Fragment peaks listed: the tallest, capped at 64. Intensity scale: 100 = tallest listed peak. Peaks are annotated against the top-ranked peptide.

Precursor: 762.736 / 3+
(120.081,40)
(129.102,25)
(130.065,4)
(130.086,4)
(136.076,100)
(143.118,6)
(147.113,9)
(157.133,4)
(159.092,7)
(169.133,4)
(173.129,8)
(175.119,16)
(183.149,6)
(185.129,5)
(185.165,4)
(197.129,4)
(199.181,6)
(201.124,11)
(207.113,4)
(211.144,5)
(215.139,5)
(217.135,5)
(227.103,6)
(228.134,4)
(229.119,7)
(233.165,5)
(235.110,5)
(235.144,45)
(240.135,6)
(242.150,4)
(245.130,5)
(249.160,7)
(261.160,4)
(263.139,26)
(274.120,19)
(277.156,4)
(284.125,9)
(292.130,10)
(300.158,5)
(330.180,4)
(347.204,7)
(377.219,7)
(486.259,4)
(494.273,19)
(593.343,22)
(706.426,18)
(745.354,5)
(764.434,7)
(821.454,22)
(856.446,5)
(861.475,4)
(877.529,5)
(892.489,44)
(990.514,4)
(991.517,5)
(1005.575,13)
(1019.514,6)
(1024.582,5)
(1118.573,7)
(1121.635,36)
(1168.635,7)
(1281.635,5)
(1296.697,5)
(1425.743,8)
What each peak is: y1 at 175.119; y3 at 347.204; y4 at 494.273; y5 at 593.343; y6 at 706.426; y7 at 821.454; y8 at 892.489; y9 at 1005.575; y10 at 1168.635; y11 at 1296.697; y12 at 1425.743; b2 at 263.139; b7 at 861.475; b8 at 990.514; b9 at 1118.573; b10 at 1281.635; y3-NH3 at 330.180; b2-H2O at 245.130; a2 at 235.144; internal-IA-CO at 157.133; internal-IA at 185.129; internal-LD-CO at 201.124; internal-LD at 229.119; internal-YL-CO at 249.160; internal-YL at 277.156; internal-QY at 292.130; internal-IAD at 300.158; internal-LDEK at 486.259; F immonium at 120.081; Y immonium at 136.076; b8 13C at 991.517
Sequence: VYLDEKIEQYIADIVFATR
Match probability: 99%
Molecular formula: C106H164N24O32; Matched intensity: 67%; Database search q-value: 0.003; Stretches of unproven order: V1-Y2, L3-I7, A17-T18

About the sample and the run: The proteins were cleaved with trypsin. MS/MS on Q Exactive HF, fragmentation by HCD.